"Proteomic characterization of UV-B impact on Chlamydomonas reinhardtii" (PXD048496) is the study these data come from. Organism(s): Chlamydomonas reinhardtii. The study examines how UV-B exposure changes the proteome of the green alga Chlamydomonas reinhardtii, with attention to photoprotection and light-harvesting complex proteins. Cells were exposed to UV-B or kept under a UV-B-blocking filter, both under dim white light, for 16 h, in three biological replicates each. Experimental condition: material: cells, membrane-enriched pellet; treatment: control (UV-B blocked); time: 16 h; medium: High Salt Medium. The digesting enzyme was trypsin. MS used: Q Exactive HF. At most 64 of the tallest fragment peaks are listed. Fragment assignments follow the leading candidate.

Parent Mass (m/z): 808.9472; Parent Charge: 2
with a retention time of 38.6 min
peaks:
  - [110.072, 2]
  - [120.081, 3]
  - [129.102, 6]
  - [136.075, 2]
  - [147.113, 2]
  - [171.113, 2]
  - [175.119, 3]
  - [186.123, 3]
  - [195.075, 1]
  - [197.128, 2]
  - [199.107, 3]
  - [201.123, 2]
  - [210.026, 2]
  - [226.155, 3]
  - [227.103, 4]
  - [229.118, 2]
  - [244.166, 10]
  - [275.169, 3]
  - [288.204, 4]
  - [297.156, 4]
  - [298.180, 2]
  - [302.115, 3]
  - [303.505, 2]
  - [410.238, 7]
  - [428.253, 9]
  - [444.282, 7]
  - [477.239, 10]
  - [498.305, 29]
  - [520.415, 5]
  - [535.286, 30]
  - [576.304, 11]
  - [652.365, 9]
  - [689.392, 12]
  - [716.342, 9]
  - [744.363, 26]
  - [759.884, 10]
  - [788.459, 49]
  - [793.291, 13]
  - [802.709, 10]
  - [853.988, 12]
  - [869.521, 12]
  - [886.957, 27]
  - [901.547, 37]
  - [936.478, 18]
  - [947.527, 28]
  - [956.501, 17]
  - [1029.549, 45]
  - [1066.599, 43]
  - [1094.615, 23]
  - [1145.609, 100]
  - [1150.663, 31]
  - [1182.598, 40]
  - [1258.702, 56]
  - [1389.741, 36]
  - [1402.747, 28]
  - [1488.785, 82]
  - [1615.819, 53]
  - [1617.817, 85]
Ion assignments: {"175.12": "y1 +R", "477.24": "y5", "576.30": "y6 +V", "689.39": "y7 +L", "788.46": "y8 +V", "901.55": "y9 +I", "1145.61": "y11 +DE", "1258.70": "y12 +I", "1488.79": "y14 +TE", "716.34": "b6"}
Possible sequences:
- KTEIDEIVLVGGSTR, 99%
Modified residues: none | Calculated mass: 1615.8781 Da | Error: +1.1 ppm | Matched intensity: 34% | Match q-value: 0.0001 | Precursor neutral mass: 1615.880 Da | Residues whose order the peaks leave open: T2-E3, D5-E6, G11-T14